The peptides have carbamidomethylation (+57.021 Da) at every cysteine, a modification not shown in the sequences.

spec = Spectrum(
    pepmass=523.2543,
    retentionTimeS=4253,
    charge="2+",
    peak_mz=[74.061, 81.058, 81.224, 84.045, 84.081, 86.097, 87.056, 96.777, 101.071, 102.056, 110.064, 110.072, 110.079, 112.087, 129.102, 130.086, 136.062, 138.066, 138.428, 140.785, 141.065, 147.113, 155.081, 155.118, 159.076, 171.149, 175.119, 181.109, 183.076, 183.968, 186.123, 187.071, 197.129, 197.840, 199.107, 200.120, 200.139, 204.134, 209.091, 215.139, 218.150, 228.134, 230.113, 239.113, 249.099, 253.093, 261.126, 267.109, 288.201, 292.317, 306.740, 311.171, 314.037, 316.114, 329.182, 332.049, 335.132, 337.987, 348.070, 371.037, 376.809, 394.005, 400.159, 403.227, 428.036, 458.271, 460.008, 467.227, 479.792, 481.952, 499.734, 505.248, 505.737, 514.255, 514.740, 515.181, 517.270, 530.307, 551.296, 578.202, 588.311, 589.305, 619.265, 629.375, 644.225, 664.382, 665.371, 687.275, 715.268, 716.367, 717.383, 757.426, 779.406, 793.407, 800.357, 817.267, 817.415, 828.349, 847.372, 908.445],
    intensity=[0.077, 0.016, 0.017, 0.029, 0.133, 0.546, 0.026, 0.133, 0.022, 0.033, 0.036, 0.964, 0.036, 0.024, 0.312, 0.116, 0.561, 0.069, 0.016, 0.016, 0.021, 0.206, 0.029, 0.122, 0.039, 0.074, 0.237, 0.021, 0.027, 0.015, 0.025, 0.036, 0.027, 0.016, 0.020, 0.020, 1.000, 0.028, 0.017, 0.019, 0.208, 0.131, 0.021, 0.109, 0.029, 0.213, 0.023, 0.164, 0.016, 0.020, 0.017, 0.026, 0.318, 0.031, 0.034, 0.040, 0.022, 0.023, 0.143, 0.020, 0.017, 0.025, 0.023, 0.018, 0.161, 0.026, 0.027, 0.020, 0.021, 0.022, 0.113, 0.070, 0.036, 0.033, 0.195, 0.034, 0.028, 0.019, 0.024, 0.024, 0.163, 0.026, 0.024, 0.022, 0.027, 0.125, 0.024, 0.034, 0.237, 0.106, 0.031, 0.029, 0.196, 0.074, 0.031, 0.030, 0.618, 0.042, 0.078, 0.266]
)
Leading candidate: HDFDEAIAK (confidence 0.90)
Monoisotopic mass: 1044.4876 Da | Mass error: +6.1 ppm | Matched intensity: 48% | Cleavages seen: 8 of 8 | Residues the ladder does not order: none
Fragment annotation: immonium E-H2O 84.045; immonium K-NH3 84.081; immonium L/I 86.097; immonium E 102.056; immonium H 110.072; y1-H2O 129.102; y1-NH3 130.086; y1 147.113; y2-H2O 200.139; y2 218.150; b2 253.093; int DEA 316.114; b3 400.159; prec-NH3++ 514.740; b4 515.181; b5 644.225; a6 687.275; b6 715.268; y7 793.407; a7 800.357; b7 828.349; y8 908.445

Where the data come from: Sample details: organism: Synechococcus; treatment: cyanophage infection. Digested with trypsin. Precursors were fragmented using HCD; instrument: Q Exactive.